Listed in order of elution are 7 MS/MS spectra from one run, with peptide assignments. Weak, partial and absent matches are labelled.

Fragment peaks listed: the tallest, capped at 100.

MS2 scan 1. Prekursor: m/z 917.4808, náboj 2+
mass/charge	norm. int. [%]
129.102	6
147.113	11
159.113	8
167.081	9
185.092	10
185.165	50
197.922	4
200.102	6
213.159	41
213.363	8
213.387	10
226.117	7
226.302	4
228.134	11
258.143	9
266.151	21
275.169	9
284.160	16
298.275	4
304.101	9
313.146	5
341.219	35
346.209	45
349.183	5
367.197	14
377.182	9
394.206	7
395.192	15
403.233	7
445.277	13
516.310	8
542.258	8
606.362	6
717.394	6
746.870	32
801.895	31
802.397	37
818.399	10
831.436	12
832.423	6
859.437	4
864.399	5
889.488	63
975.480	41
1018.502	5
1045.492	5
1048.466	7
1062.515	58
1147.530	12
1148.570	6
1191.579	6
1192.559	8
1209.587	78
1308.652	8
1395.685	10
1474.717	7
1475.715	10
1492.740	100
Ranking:
1. LVQPSVFSGSNSNAVAQK at M+1 - 99%
Modified residues: none | Formula: C79H129N23O27 | Calculated monoisotopic mass: 1831.9428 Da
Interpreted peaks:
| m/z | ion |
|---|---|
| 1492.740 | y15 |
| 1209.587 | y12 |
| 1062.515 | y11 |
| 185.165 | a2 |
| 346.209 | y3 |
| 975.480 | y10 |
| 213.159 | b2 |
| 802.397 | y16-NH3++ |
| 341.219 | b3 |
| 746.870 | y15++ |
| 801.895 | y16-H2O++ |
| 266.151 | internal PSV-H2O |
| 284.160 | internal PSV |
| 445.277 | y4 |
| 831.436 | y8 |
| 147.113 | y1 |
| 228.134 | internal VQ |
| 1395.685 | y14 |
| 1475.715 | y15-NH3 |
| 185.092 | internal PS |
| 258.143 | y2-NH3 |
| 275.169 | y2 |
| 167.081 | internal PS-H2O |
| 1308.652 | y13 |
| 516.310 | y5 |
| 1192.559 | y12-NH3 |
| 1474.717 | y15-H2O |
| 226.117 | internal QP |
| 129.102 | y1-H2O |
| 717.394 | y7 |
| 606.362 | b6-H2O |
| 200.102 | internal AQ |
| 1191.579 | y12-H2O |
| 1045.492 | y11-NH3 |

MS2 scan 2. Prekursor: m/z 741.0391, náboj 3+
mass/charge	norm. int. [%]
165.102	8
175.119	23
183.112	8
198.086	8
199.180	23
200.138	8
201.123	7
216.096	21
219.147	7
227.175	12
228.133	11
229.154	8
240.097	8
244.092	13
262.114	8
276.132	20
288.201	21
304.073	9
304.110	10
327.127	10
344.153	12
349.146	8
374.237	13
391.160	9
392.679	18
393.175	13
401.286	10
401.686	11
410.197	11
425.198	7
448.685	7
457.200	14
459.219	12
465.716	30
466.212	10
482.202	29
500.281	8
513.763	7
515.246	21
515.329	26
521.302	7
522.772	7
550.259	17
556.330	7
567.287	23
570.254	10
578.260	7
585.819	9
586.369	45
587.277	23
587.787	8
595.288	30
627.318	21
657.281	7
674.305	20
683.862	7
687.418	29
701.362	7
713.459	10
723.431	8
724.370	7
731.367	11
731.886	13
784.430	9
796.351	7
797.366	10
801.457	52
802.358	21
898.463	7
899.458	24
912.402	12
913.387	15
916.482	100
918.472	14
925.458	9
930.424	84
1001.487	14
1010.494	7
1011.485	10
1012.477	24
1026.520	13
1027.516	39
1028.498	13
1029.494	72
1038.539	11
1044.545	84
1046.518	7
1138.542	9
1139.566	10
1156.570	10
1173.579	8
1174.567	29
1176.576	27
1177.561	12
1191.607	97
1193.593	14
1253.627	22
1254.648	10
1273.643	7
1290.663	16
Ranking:
1. KSNEQSQQVFQDNTANILR at M+1 - 99%
Modified residues: none | Formula: C92H150N30O34 | Calculated monoisotopic mass: 2219.0931 Da
Interpreted peaks:
| m/z | ion |
|---|---|
| 916.482 | y8 |
| 1191.607 | y10 |
| 1044.545 | y9 |
| 930.424 | b8 |
| 1029.494 | b9 |
| 801.457 | y7 |
| 586.369 | y5 |
| 1027.516 | y9-NH3 |
| 465.716 | b8++ |
| 1174.567 | y10-NH3 |
| 687.418 | y6 |
| 1176.576 | b10 |
| 515.329 | y4 |
| 899.458 | y8-NH3 |
| 1012.477 | b9-NH3 |
| 587.277 | b5 |
| 175.119 | y1 |
| 199.180 | internal IL-CO |
| 802.358 | b7 |
| 288.201 | y2 |
| 515.246 | b9++ |
| 216.096 | internal QS |
| 674.305 | b6 |
| 276.132 | internal FQ |
| 392.679 | b7-H2O++ |
| 1290.663 | y11 |
| 913.387 | b8-NH3 |
| 457.200 | b8-NH3++ |
| 1026.520 | y9-H2O |
| 244.092 | internal NE |
| 393.175 | b7-NH3++ |
| 459.219 | b4 |
| 227.175 | internal IL |
| 912.402 | b8-H2O |
| 344.153 | internal QSQ |
| 228.133 | internal QV |
| 401.686 | b7++ |
| 401.286 | y3 |
| 1011.485 | b9-H2O |
| 570.254 | b5-NH3 |
| 784.430 | y7-NH3 |
| 391.160 | internal FQD |
| 198.086 | internal QS-H2O |
| 200.138 | internal QV-CO |
| 587.787 | y10-NH3++ |
| 1173.579 | y10-H2O |
| 513.763 | y9-H2O++ |
| 657.281 | b6-NH3 |
| 701.362 | y12-NH3++ |
| 898.463 | y8-H2O |
| 522.772 | y9++ |
| 1046.518 | y18++ |
| 1273.643 | y11-NH3 |

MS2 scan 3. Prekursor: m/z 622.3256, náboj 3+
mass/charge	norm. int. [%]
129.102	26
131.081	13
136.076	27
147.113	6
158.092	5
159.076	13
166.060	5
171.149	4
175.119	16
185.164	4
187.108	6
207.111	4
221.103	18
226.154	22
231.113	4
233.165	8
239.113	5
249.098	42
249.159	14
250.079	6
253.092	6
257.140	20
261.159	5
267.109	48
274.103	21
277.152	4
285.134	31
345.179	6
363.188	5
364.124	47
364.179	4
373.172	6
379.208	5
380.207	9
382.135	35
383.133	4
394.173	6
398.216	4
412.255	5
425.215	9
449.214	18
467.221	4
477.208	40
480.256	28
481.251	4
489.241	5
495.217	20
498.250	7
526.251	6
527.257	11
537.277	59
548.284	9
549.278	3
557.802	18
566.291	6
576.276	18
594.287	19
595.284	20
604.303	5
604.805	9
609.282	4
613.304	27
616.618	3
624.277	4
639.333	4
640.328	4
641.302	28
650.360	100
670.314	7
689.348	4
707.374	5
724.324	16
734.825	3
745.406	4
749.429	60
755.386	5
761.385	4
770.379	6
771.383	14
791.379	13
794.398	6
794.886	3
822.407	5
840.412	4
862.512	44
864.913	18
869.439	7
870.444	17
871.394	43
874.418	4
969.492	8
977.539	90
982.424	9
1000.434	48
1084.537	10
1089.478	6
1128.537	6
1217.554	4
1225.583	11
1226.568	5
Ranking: no reliable match

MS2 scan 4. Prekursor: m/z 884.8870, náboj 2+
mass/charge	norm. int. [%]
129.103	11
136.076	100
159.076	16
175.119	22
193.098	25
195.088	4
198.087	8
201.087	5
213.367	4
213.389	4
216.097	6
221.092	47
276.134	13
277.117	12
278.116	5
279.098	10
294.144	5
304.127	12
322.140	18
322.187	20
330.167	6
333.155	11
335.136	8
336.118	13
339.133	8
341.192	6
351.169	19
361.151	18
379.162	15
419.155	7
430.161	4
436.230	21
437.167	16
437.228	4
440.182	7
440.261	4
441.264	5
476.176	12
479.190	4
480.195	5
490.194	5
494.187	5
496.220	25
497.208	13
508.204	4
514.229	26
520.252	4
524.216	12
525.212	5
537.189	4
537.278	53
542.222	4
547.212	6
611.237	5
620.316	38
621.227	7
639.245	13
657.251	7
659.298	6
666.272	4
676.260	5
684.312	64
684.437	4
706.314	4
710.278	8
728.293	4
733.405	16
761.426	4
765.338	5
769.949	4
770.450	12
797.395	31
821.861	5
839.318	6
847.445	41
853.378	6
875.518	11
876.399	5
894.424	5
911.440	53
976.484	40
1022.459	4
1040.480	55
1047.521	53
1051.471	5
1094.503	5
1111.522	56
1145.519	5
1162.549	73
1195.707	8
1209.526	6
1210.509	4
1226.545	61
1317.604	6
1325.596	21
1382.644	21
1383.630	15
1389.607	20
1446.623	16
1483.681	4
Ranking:
1. YGTGYDAENIM(+15.99)TNFR at M+1 - 99%
Modified residues: oxidation on M11 | Formula: C76H110N20O27S | Calculated monoisotopic mass: 1766.7570 Da
Interpreted peaks:
| m/z | ion |
|---|---|
| 136.076 | imm Y |
| 1162.549 | y10-CH4SO |
| 684.312 | y5 |
| 1226.545 | y10 |
| 1111.522 | y9 |
| 1040.480 | y8 |
| 537.278 | y4 |
| 1047.521 | y9-CH4SO |
| 911.440 | y7 |
| 221.092 | b2 |
| 847.445 | y7-CH4SO |
| 976.484 | y8-CH4SO |
| 620.316 | y5-CH4SO |
| 797.395 | y6 |
| 514.229 | a5 |
| 193.098 | a2 |
| 175.119 | y1 |
| 436.230 | y3 |
| 322.187 | y2 |
| 1389.607 | y11 |
| 351.169 | a4 |
| 322.140 | b3 |
| 361.151 | b4-H2O |
| 159.076 | internal GT |
| 437.167 | internal TGYD |
| 1446.623 | y12 |
| 379.162 | b4 |
| 639.245 | b6-H2O |
| 336.118 | internal GYD |
| 304.127 | b3-H2O |
| 524.216 | b5-H2O |
| 279.098 | internal YD |
| 710.278 | b7-H2O |
| 198.087 | internal TN-H2O |
| 657.251 | b6 |
| 1209.526 | y10-NH3 |
| 216.097 | internal TN |
| 839.318 | b8-H2O |
| 294.144 | a3 |
| 201.087 | internal AE |
| 765.338 | y13-H2O++ |
| 1094.503 | y9-NH3 |
| 520.252 | y4-NH3 |
| 542.222 | b5 |
| 1483.681 | y13-CH4SO |
| 728.293 | b7 |

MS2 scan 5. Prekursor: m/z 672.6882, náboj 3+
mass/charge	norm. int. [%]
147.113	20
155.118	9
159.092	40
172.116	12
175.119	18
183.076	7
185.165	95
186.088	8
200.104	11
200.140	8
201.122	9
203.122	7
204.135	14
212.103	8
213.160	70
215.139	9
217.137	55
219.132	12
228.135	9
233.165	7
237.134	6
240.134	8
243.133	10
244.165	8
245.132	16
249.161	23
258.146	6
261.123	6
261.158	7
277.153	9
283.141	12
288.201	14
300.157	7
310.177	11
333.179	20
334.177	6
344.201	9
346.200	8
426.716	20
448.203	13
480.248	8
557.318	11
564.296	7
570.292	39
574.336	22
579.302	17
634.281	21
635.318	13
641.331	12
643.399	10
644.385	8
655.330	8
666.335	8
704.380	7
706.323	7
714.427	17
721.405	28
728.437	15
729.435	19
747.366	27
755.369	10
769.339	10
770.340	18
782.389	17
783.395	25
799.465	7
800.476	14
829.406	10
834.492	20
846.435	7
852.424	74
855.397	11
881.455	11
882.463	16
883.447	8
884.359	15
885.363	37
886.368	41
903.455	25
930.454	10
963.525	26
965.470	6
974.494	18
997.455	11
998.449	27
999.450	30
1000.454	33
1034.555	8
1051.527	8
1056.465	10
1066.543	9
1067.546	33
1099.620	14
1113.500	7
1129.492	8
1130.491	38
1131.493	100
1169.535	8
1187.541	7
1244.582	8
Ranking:
1. KAFNIFIEAQPNAPYYK at M+2 - 99%
Modified residues: none | Formula: C97H140N22O25 | Calculated monoisotopic mass: 2013.0360 Da
Interpreted peaks:
| m/z | ion |
|---|---|
| 852.424 | y7 |
| 570.292 | y4 |
| 721.405 | b6 |
| 963.525 | b8 |
| 574.336 | b5 |
| 834.492 | b7 |
| 426.716 | y7++ |
| 147.113 | y1 |
| 641.331 | y5 |
| 310.177 | y2 |
| 755.369 | y6 |
| 666.335 | precursor-NH3+++ |
| 1034.555 | b9 |
| 200.140 | b2 |
| 1051.527 | y9 |
| 704.380 | b6-NH3 |

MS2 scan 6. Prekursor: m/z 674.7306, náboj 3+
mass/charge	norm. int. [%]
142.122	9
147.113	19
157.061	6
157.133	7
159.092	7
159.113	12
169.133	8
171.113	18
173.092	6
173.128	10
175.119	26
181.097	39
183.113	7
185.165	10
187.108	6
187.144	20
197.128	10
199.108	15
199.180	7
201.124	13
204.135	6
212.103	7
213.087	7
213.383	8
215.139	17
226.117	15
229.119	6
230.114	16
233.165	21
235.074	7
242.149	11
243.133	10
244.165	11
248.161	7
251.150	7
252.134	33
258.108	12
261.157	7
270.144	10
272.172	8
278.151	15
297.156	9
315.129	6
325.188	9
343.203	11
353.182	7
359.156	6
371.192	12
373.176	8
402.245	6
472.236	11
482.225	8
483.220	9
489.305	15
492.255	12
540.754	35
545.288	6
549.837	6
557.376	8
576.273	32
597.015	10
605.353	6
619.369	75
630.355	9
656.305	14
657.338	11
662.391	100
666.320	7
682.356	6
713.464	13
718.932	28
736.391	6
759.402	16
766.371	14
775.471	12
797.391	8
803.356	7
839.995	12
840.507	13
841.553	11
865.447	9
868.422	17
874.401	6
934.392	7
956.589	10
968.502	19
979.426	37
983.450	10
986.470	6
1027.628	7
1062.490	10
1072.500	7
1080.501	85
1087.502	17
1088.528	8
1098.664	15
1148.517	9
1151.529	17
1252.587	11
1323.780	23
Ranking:
1. LTQELLPQAADKGVGIIVR at M+1 - 99%
Modified residues: none | Formula: C90H157N25O27 | Calculated monoisotopic mass: 2020.1681 Da
Interpreted peaks:
| m/z | ion |
|---|---|
| 662.391 | y13++ |
| 718.932 | y14++ |
| 175.119 | y1 |
| 1323.780 | y13 |
| 187.144 | a2 |
| 215.139 | b2 |
| 1098.664 | y11 |
| 713.464 | y7 |
| 775.471 | y15++ |
| 258.108 | internal AAD |
| 839.995 | y16++ |
| 371.192 | internal QEL |
| 841.553 | y8 |
| 472.236 | b4 |
| 343.203 | b3 |
| 197.128 | b2-H2O |
| 956.589 | y9 |
| 297.156 | internal PQA |
| 325.188 | b3-H2O |
| 483.220 | internal PQAAD |
| 557.376 | y5 |
| 353.182 | internal QEL-H2O |
| 1027.628 | y10 |
| 549.837 | y11++ |
| 359.156 | internal TQE |
| 605.353 | y12-NH3++ |

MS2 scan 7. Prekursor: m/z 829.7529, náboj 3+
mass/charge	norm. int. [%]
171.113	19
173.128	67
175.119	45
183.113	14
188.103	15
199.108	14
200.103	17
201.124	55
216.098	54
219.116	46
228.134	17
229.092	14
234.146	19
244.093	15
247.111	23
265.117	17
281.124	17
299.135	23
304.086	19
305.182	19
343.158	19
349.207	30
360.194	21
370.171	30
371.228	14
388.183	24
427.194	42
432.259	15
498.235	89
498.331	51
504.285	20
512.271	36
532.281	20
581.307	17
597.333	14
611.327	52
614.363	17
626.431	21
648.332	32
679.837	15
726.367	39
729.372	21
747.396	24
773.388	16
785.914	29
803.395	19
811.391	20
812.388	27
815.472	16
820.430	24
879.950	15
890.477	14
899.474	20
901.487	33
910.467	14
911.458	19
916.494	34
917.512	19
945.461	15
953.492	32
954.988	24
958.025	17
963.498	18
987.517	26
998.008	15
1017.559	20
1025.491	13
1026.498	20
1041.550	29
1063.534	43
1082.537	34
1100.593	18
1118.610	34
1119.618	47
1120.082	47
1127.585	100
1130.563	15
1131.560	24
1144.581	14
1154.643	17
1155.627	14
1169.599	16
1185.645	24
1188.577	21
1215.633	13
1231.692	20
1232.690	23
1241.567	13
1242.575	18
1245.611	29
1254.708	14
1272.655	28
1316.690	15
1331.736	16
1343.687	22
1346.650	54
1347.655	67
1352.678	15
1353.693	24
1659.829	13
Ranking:
1. NTTAILAQNNVTYENIDVYTTK at M+1 - 90%
Modified residues: none | Formula: C108H172N28O39 | Calculated monoisotopic mass: 2485.2336 Da
Interpreted peaks:
| m/z | ion |
|---|---|
| 1347.655 | y11 13C |
| 216.098 | b2 |
| 1346.650 | y11 |
| 726.367 | y6 |
| 512.271 | y4 |
| 1082.537 | y9 |
| 953.492 | y8 |
| 370.171 | b4-H2O |
| 349.207 | y3 |
| 1245.611 | y10 |
| 388.183 | b4 |
| 299.135 | b3-H2O |
| 188.103 | a2 |
| 910.467 | b9-NH3 |

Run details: Sample origin: Maribacter sp. MAR_2009_72. The sample: strain: MAR_2009_72 (DSM 29384); material: cells; medium: HaHa_100V with 0.3 g/L casamino acids; treatment: galactose; dose: 2 g/L; time: harvest at OD600 0.25. The proteins were cleaved with trypsin. Spectra were acquired by HCD fragmentation; the instrument was Q Exactive HF.